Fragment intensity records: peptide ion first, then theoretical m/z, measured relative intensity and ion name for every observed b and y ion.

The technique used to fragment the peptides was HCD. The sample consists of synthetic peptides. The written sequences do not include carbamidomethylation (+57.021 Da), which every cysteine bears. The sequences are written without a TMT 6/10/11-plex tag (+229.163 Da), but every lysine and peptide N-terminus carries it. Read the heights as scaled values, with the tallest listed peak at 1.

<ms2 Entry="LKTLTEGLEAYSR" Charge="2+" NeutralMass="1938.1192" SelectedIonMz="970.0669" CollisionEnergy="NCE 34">
<mz>175.119 262.151 343.254 425.214 496.251 572.871 601.381 625.294 657.924 700.512 722.445 738.378 757.963 795.400 798.943 801.560 839.495 883.011 914.644 924.442 1015.692 1025.490 1138.574 1144.734 1201.756 1239.622 1314.840 1443.882 1514.919 1596.879 1765.015</mz>
<y>0.60 0.13 0.40 0.11 1.00 0.13 0.21 0.09 0.25 0.39 0.77 0.04 0.89 0.74 0.38 0.19 0.27 0.22 0.15 0.10 0.13 0.23 0.16 0.31 0.07 0.21 0.08 0.24 0.08 0.09 0.07</y>
<assignment>"y1" "y2" "b1" "y3" "y4" "b6++" "b7++" "y5" "b8++" "b2" "b9++" "y6" "b10++" "y7" "y12++" "b3" "b11++" "b12++" "b4" "y8" "b5" "y9" "y10" "b6" "b7" "y11" "b8" "b9" "b10" "y12" "b12"</assignment>
</ms2>

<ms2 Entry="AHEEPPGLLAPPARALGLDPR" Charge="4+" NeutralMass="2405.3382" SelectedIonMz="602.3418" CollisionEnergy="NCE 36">
<mz>175.119 219.637 272.172 284.158 301.207 348.679 397.206 438.266 474.243 530.785 567.309 581.838 587.327 617.357 673.899 696.351 758.952 793.404 807.478 947.478 1060.562</mz>
<y>0.09 0.03 1.00 0.07 0.04 0.08 0.19 0.12 0.11 0.06 0.11 0.02 0.01 0.01 0.01 0.32 0.01 0.01 0.03 0.02 0.03</y>
<assignment>"y1" "b2++" "y2" "b3++" "b1" "b4++" "b5++" "b2" "b7++" "b8++" "b3" "y11++" "b9++" "y12++" "y13++" "b4" "y15++" "b5" "y16++" "b7" "b8"</assignment>
</ms2>

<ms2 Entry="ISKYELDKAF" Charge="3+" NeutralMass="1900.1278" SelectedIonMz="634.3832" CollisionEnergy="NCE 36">
<mz>343.254 394.276 430.286 475.807 540.329 594.381 596.871 654.384 709.408 736.432 779.948 822.492 951.535 1114.598 1307.761</mz>
<y>0.31 0.16 0.09 0.08 0.48 0.64 0.11 1.00 0.14 0.06 0.41 0.20 0.09 0.08 0.03</y>
<assignment>"b1" "b3++" "b2" "b4++" "b5++" "y3" "b6++" "b7++" "y4" "y8++" "y9++" "y5" "y6" "y7" "b7"</assignment>
</ms2>

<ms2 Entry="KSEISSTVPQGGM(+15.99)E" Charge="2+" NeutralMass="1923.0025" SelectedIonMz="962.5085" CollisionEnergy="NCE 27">
<mz>295.096 409.139 537.197 587.428 596.353 634.250 645.887 694.414 733.319 758.443 786.953 803.503 815.464 888.982 916.587 1003.619 1090.651 1191.698 1290.767 1515.878</mz>
<y>0.03 0.05 0.01 0.02 0.07 1.00 0.21 0.02 0.03 0.08 0.04 0.02 0.05 0.05 0.03 0.02 0.02 0.11 0.43 0.01</y>
<assignment>"y2" "y4" "y5" "b1" "b7++" "y6" "b8++" "b9++" "y7" "b10++" "b11++" "b3" "b12++" "b13++" "b4" "b5" "b6" "b7" "b8" "b10"</assignment>
</ms2>

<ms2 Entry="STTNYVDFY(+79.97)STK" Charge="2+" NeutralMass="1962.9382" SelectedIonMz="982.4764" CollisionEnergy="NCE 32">
<mz>317.202 376.276 418.250 477.323 519.298 564.355 633.341 796.404 807.385 895.472 954.453 1010.499 1069.480 1157.568 1168.549 1331.612 1400.597 1445.655 1487.629 1546.703 1647.750</mz>
<y>0.45 0.74 0.33 0.32 0.33 0.47 0.60 0.67 0.27 0.64 0.99 1.00 0.67 0.15 0.32 0.16 0.12 0.10 0.03 0.09 0.07</y>
<assignment>"b1" "y1" "b2" "y2" "b3" "y3" "b4" "b5" "y4" "b6" "y5" "b7" "y6" "b8" "y7" "y8" "b9" "y9" "b10" "y10" "y11"</assignment>
</ms2>

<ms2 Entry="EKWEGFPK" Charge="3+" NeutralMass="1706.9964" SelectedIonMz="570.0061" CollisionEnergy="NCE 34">
<mz>237.168 358.739 359.213 376.276 451.779 473.328 516.300 544.811 618.345 620.397 675.403 677.418 716.471 806.461 902.550 992.540 1031.593 1088.614 1235.682</mz>
<y>0.08 0.14 0.16 0.26 0.11 1.00 0.30 0.30 0.24 0.06 0.15 0.30 0.07 0.14 0.04 0.12 0.08 0.12 0.12</y>
<assignment>"y2++" "b2++" "b1" "y1" "b3++" "y2" "b4++" "b5++" "b6++" "y3" "y7++" "y4" "b2" "y5" "b3" "y6" "b4" "b5" "b6"</assignment>
</ms2>

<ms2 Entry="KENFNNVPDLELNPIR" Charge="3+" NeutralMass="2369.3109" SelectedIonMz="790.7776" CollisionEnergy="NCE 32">
<mz>175.119 294.218 358.739 385.256 415.760 489.295 499.299 533.798 546.316 587.428 603.338 612.383 652.872 741.425 758.912 815.454 830.514 854.509 879.975 936.517 969.536 977.582 993.538 1066.589 1091.625 1098.607 1165.658 1205.668 1279.700 1304.736 1393.743</mz>
<y>0.06 0.01 0.04 0.05 0.05 0.05 0.03 0.07 0.22 0.01 1.00 0.08 0.54 0.04 0.10 0.02 0.01 0.16 0.05 0.02 0.05 0.01 0.03 0.55 0.02 0.02 0.03 0.04 0.02 0.03 0.01</y>
<assignment>"y1" "b1++" "b2++" "y3" "b3++" "b4++" "y4" "y9++" "b5++" "b1" "b6++" "y5" "b7++" "y6" "b9++" "b10++" "b3" "y7" "b11++" "b12++" "y8" "b4" "b13++" "y9" "b5" "b15++" "y10" "b6" "y11" "b7" "y12"</assignment>
</ms2>

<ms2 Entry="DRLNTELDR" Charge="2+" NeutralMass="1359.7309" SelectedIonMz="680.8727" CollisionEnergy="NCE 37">
<mz>175.119 290.146 345.197 403.230 479.761 501.298 508.778 536.303 593.817 633.320 728.425 747.363 860.447 958.516 1071.600 1186.627</mz>
<y>1.00 0.04 0.10 0.15 0.08 0.05 0.24 0.03 0.26 0.02 0.02 0.04 0.09 0.09 0.02 0.36</y>
<assignment>"y1" "y2" "b1" "y3" "b6++" "b2" "y8++" "b7++" "b8++" "y5" "b4" "y6" "y7" "b6" "b7" "b8"</assignment>
</ms2>

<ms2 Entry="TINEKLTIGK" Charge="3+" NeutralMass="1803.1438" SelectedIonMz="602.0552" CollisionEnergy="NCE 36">
<mz>331.218 376.276 433.297 444.302 522.826 546.381 558.345 559.389 579.368 623.910 629.892 647.429 680.932 686.434 687.387 714.945 737.474 760.513 1044.645</mz>
<y>0.54 0.31 1.00 0.27 0.70 0.61 0.23 0.58 0.79 0.21 0.98 0.88 0.49 0.38 0.33 0.22 0.48 0.52 0.07</y>
<assignment>"b1" "y1" "y2" "b2" "b5++" "y3" "b3" "y6++" "b6++" "y7++" "b7++" "y4" "y8++" "b8++" "b4" "b9++" "y9++" "y5" "b5"</assignment>
</ms2>

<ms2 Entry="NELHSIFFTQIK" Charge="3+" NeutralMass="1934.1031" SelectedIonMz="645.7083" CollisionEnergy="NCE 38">
<mz>344.213 362.203 376.276 405.719 462.261 473.256 489.360 535.795 586.340 609.329 617.418 718.466 723.399 810.431 865.534 923.515 1012.603 1070.583</mz>
<y>0.03 0.60 0.46 1.00 0.16 0.25 0.32 0.11 0.46 0.02 0.15 0.23 0.08 0.07 0.13 0.02 0.09 0.01</y>
<assignment>"b1" "b4++" "y1" "b5++" "b6++" "b2" "y2" "b7++" "b3" "b8++" "y3" "y4" "b4" "b5" "y5" "b6" "y6" "b7"</assignment>
</ms2>

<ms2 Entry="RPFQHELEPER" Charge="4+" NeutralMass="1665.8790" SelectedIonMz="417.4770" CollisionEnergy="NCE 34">
<mz>175.119 193.639 201.111 299.175 304.162 315.700 342.189 379.729 379.884 386.271 401.214 422.898 448.259 512.780 530.257 569.322 630.393 633.843 643.341 758.451 772.384</mz>
<y>0.36 0.02 0.15 0.10 0.10 0.02 0.27 0.25 0.05 0.02 0.84 0.02 1.00 0.88 0.21 0.12 0.02 0.03 0.15 0.11 0.03</y>
<assignment>"y1" "b1++" "y3++" "b5+++" "y2" "b3++" "b6+++" "b4++" "b7+++" "b1" "y3" "b8+++" "b5++" "b6++" "y4" "b7++" "b3" "b8++" "y5" "b4" "y6"</assignment>
</ms2>